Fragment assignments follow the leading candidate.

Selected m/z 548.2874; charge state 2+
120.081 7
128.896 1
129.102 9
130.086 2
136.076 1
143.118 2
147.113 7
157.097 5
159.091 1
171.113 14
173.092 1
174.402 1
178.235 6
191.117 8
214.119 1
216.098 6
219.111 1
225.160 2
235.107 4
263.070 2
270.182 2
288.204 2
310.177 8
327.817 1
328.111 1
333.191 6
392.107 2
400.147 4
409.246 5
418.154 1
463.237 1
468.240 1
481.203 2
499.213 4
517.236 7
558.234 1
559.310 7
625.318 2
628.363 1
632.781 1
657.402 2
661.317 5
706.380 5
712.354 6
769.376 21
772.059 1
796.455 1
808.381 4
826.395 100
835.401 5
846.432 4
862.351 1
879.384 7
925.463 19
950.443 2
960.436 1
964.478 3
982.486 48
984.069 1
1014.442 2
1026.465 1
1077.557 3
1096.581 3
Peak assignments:
* 129.102 = y1-H2O
* 130.086 = y1-NH3
* 136.076 = immonium Y
* 143.118 = a2
* 147.113 = y1
* 157.097 = int GV
* 171.113 = b2
* 214.119 = int GVG
* 270.182 = b3
* 310.177 = y2
* 409.246 = y3
* 463.237 = y9++
* 625.318 = y5
* 712.354 = y6
* 769.376 = y7
* 808.381 = y8-H2O
* 826.395 = y8
* 925.463 = y9
* 964.478 = y10-H2O
* 982.486 = y10
Proposed sequence: LGVGGSSEVYK
Probability correct: 0.99
Alternatives: -
Formula: C48H78N12O17
Theoretical neutral mass: 1094.5608 Da
Precursor error: -0.5 ppm
Bonds covered: 9 of 10
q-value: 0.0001
Measured neutral mass: 1094.560 Da

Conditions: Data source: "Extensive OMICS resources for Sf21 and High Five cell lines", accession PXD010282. Organisms in this study: Spodoptera frugiperda and Trichoplusia ni. Experimental condition: strain: High Five; material: cells; extract: tryptic peptides, high pH reversed-phase prefractionated; method: MaxQuant Andromeda peak list, HCD FTMS. The protease used was trypsin. Fragment m/z values are singly charged equivalents where a charge could be assigned, and as recorded otherwise.